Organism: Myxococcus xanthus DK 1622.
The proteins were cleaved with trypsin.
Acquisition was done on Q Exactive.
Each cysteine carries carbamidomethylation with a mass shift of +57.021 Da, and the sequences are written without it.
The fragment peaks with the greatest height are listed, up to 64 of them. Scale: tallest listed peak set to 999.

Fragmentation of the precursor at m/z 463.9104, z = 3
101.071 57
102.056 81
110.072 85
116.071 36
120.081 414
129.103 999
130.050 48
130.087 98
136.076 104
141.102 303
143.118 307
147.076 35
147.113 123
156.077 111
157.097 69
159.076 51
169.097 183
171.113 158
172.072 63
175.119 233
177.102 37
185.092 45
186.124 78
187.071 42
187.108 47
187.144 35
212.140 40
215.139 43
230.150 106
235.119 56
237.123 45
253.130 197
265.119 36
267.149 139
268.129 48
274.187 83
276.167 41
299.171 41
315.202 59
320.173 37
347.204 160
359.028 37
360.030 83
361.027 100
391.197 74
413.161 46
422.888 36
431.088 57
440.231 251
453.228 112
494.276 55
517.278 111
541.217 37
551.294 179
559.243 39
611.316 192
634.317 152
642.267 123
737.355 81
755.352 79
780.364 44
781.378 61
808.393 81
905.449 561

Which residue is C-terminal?
Arginine, symbol R.

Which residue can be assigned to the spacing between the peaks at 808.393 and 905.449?
The separation is 97.056, consistent with proline (P) at residue mass 97.053.

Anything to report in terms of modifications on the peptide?
No, none to report.

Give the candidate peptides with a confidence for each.
APSTKPAGEGFATR
Confidence: near certain

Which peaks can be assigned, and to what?
175.119 (y1), 276.167 (y2), 347.204 (y3), 494.276 (y4), 551.294 (y5), 737.355 (y7), 808.393 (y8), 905.449 (y9), 453.228 (y9^2), 517.278 (y10^2), 611.316 (y12^2), 440.231 (y13^3), 169.097 (b2), 267.149 (y5-18^2), 141.102 (a2), 102.056 (Imm-E), 120.081 (Imm-F)